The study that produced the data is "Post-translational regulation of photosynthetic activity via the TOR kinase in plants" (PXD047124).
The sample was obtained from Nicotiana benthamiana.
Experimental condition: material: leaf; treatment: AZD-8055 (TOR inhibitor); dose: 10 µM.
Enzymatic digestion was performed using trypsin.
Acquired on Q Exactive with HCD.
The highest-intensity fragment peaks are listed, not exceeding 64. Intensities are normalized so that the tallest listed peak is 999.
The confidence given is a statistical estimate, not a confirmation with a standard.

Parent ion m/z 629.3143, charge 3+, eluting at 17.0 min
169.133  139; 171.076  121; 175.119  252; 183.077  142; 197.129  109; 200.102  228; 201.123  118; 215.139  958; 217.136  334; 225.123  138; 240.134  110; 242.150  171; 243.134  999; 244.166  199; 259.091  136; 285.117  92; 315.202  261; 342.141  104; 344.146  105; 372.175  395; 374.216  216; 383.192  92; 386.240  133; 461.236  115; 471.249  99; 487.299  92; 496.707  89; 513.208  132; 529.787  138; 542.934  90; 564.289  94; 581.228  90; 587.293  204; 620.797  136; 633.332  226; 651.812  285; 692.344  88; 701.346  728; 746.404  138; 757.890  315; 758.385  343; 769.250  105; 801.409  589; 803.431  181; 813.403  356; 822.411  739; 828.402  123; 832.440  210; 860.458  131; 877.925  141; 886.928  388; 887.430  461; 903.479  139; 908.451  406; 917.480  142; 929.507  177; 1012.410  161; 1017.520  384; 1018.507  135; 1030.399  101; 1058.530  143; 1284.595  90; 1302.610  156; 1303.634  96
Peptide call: IEEIVEDEKPKDENAK
Conf.: 0.90
Mods: none | Monoisotopic mass: 1884.9317 Da | Error: -5.6 ppm | Intensity explained: 57% | Bond coverage: 10 of 15 | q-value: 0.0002 | Measured neutral mass: 1884.921 Da | Residues whose order the peaks leave open: P10-D12, E13-K16
Peak identities:
y4 461.236
y7 801.409
y8 929.507
y9 1058.530
y10^2 587.293
y11 1302.610
y11^2 651.812
y12^2 701.346
y13^2 757.890
y14^2 822.411
y15^2 886.928
b2 243.134
b3 372.175
b7 828.402
y2-NH3 201.123
y11-H2O 1284.595
y12-H2O^2 692.344
y14-H2O^2 813.403
y15-H2O^2 877.925
b2-H2O 225.123
a2 215.139
internal-EE 259.091
internal-VED 344.146
y13^2 M+1 758.385
y15^2 M+1 887.430